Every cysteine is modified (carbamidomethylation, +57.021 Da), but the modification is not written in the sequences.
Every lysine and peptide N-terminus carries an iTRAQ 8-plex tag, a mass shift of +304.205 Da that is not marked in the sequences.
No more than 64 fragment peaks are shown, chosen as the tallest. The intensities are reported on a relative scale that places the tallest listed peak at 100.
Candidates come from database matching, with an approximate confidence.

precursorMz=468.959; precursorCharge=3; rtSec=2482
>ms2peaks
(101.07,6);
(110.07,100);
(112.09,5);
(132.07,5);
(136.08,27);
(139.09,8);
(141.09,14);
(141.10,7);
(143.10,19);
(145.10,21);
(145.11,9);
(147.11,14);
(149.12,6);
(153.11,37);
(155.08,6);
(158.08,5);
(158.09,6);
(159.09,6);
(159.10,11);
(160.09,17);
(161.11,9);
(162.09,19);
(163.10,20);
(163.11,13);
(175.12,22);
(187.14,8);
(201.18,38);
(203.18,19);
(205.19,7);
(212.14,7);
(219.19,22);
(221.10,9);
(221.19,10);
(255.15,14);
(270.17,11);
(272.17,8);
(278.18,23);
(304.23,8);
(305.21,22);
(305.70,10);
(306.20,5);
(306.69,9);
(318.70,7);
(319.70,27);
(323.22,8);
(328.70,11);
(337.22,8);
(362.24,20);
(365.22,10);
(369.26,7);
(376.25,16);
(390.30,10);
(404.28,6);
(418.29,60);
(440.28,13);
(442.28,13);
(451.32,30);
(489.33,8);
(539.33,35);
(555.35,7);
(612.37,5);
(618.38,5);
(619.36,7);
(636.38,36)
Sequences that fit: {"LHTLPPGLPR": "near certain, 99%"}
Modifications: only the fixed ones
Calculated monoisotopic mass: 1403.8556 Da
Matched intensity: 46%
Cleavages seen: 8 of 9
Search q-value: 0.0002
From protein: Podocan (PODN, Q7Z5L7)
Neutral mass: 1403.855 Da
Fragment annotation: 110.07 -> immonium H, 112.09 -> immonium R-NH3, 155.08 -> internal PG, 158.09 -> y1-NH3+, 175.12 -> y1+, 255.15 -> y2-NH3+, 270.17 -> y5++, 272.17 -> y2+, 278.18 -> b2++, 305.21 -> intact tag, 318.70 -> y6++, 319.70 -> b3-H2O++, 328.70 -> b3++, 365.22 -> internal LPPG, 376.25 -> b4-H2O++, 390.30 -> a1+, 418.29 -> b1+, 442.28 -> y4+, 539.33 -> y5+, 555.35 -> b2+, 619.36 -> y6-NH3+, 636.38 -> y6+

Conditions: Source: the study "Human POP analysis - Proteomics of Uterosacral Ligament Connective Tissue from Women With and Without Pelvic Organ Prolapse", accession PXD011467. Sample source (organism): Homo sapiens. Conditions of this sample: material: uterosacral ligament connective tissue. The sample was digested using trypsin. Instrument for these spectra: Q Exactive.